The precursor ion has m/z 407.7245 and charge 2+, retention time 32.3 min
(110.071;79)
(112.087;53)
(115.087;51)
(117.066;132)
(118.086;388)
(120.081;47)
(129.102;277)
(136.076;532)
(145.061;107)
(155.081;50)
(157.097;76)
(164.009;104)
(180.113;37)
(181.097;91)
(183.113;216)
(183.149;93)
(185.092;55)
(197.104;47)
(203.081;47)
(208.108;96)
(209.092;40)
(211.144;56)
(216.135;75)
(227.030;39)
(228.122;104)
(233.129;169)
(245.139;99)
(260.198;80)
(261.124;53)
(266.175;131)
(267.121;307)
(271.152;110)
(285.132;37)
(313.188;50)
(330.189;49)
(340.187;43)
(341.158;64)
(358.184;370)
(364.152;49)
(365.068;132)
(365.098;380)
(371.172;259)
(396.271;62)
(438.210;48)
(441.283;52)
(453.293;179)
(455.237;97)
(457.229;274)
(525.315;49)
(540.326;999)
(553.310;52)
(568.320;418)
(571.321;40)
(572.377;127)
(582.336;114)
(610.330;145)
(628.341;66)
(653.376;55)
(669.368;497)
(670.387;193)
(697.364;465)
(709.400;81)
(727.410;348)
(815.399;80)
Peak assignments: 118.086 is y1, 670.387 is y6, 727.410 is y7, 145.061 is b2, 358.184 is b4, 455.237 is b5, 228.122 is b5^2, 568.320 is b6, 697.364 is b7, 709.400 is y7-H2O, 341.158 is b4-NH3, 438.210 is b5-NH3, 117.066 is a2, 330.189 is a4, 540.326 is a6, 669.368 is a7, 271.152 is internal-GGR, 340.187 is internal-PLE, 112.087 is imm(R-NH3)
Sequence: SGGRPLEV (99%)
Precursor error: -0.0 ppm
Share of listed intensity explained: 47%
Bond coverage: 6 of 7
Protein: Microtubule-associated serine/threonine-protein kinase 4 (MAST4, O15021)
Location: 2290-2297
Organism: Homo sapiens
Neutral mass: 813.434 Da
Stretches of unproven order: G3-R4

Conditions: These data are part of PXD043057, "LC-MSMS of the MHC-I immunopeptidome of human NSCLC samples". The sample was obtained from Homo sapiens. Conditions of this sample: material: lung tumor tissue; clinical group: non-small cell lung carcinoma; extract: MHC class I immunoprecipitation (W6/32), eluted peptides. Undigested sample; no protease applied. What were the spectra measured on? orbitrap.